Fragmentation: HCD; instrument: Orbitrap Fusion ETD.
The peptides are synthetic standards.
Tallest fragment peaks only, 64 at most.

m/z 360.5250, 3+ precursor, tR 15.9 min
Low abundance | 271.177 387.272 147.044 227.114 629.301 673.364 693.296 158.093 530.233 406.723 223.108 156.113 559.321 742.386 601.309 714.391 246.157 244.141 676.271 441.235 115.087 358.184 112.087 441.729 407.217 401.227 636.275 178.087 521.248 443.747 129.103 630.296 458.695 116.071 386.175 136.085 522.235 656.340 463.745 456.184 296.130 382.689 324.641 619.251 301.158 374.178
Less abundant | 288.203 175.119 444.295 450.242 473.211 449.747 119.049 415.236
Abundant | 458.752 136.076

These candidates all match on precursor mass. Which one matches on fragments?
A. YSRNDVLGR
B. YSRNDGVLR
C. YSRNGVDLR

B - YSRNDGVLR. Matched ions (b and y): 9 for A, 11 for B and 8 for C.

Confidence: 0.99
Ion assignments:
- 175.119: y1 +R
- 288.203: y2 +L
- 387.272: y3 +V
- 444.295: y4 +G
- 559.321: y5 +D
- 673.364: y6 +N
- 415.236: y7(2+) +R
- 458.752: y8(2+) +S
- 521.248: b4
- 636.275: b5 +D
- 693.296: b6 +G
- 158.093: y1-17
- 271.177: y2-17
- 656.340: y6-17
- 406.723: y7-17(2+)
- 449.747: y8-18(2+)
- 450.242: y8-17(2+)
- 619.251: b5-17
- 676.271: b6-17
- 223.108: a2
- 244.141: internal-SR
- 358.184: internal-SRN
- 386.175: internal-RND
- 473.211: internal-SRND
- 112.087: imm. R-17
- 136.076: imm. Y